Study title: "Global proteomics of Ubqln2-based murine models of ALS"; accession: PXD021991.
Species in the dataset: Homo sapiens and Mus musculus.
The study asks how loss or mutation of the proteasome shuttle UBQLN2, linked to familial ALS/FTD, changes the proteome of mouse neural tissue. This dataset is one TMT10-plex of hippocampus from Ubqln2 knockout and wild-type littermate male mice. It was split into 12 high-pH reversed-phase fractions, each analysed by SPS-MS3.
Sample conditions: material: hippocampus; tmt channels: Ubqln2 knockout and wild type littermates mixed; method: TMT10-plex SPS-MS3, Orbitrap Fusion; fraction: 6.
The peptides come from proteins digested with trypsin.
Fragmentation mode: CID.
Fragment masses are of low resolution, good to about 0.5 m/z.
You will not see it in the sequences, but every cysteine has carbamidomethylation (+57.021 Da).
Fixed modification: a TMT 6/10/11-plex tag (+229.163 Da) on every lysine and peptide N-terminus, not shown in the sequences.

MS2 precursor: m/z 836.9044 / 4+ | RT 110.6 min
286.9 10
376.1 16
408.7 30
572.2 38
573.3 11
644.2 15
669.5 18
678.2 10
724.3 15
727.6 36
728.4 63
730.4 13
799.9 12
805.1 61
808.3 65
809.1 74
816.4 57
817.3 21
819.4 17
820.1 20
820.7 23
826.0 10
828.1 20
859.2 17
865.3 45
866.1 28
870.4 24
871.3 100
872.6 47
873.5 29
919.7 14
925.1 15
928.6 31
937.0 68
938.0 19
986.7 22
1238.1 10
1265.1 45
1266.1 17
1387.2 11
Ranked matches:
1. SPQEAEPCASSVQEPAN(+0.98)GEDQSPFPVK (prob. 0.80)
2. SPQEAEPCASSVQEPANGEDQ(+0.98)SPFPVK (prob. 0.05)
These differ only in where the modification sits.
From protein: Capping protein inhibiting regulator of actin like (Cracdl, E9Q3M9) | Protein positions: 867-893 | Taxon: Mus musculus
Peaks accounted for (first sequence): 376.1 y1 | 572.2 y3 | 286.9 y3^2 | 816.4 y5 | 408.7 y5^2 | 808.3 y13^2 | 937.0 y15^2 | 986.7 y16^2 | 1238.1 y21^2 | 871.3 b6 | 865.3 b14^2 | 1265.1 b22^2 | 1387.2 b24^2 | 724.3 b5-H2O or y11^2 | 573.3 y3 iso1 | 817.3 y5 iso1